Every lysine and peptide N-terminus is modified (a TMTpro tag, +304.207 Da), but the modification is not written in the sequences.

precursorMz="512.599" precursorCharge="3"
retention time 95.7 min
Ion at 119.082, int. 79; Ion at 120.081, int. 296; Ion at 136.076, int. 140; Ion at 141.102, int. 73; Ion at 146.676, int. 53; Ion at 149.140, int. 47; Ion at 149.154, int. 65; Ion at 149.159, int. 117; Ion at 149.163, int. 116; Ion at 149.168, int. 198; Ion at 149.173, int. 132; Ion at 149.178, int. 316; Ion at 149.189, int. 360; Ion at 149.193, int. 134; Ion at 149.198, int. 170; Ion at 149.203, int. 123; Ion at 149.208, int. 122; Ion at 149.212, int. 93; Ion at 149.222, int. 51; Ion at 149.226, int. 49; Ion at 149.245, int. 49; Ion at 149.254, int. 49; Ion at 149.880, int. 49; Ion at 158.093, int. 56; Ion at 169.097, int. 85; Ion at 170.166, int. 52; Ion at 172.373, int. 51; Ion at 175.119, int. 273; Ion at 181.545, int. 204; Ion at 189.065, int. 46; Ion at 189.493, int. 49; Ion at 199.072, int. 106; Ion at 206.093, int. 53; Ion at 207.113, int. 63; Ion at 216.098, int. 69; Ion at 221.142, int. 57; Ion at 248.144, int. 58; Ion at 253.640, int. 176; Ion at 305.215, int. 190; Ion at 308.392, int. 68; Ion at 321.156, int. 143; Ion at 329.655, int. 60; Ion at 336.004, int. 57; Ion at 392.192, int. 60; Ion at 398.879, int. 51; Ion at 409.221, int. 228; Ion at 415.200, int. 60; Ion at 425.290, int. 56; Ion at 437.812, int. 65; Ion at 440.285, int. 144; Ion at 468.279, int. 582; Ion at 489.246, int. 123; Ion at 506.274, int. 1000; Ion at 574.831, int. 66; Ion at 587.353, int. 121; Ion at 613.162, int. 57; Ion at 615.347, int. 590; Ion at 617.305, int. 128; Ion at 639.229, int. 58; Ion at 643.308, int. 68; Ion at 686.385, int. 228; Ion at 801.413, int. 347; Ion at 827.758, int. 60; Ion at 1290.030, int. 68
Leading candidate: YFADTQPAYR
Confidence: 99%
Bonds covered: 7 of 9
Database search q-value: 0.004
From protein: Volume-regulated anion channel subunit LRRC8A (Lrrc8a, Q80WG5)
Position in protein: 9-18
Peak labels: [(120.081, "imm. F"), (136.076, "imm. Y"), (141.102, "PA-28 internal"), (158.093, "y1-17"), (169.097, "PA internal"), (175.119, "y1"), (253.640, "y4^2"), (305.215, "whole tag"), (321.156, "y2-17"), (392.192, "y3-17"), (409.221, "y3"), (440.285, "a1"), (468.279, "b1"), (489.246, "y4-17"), (506.274, "y4"), (587.353, "a2"), (615.347, "b2"), (617.305, "y5-17"), (686.385, "b3"), (801.413, "b4")]

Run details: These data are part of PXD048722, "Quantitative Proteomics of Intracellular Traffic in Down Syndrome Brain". Sample species: Mus musculus. Recorded for this sample: strain: Ts65Dn x B6C3F1 offspring; material: cerebral cortex synaptic fraction; extract: Triton-insoluble synaptic fraction. The peptides come from proteins digested with trypsin. Spectra from Orbitrap Fusion.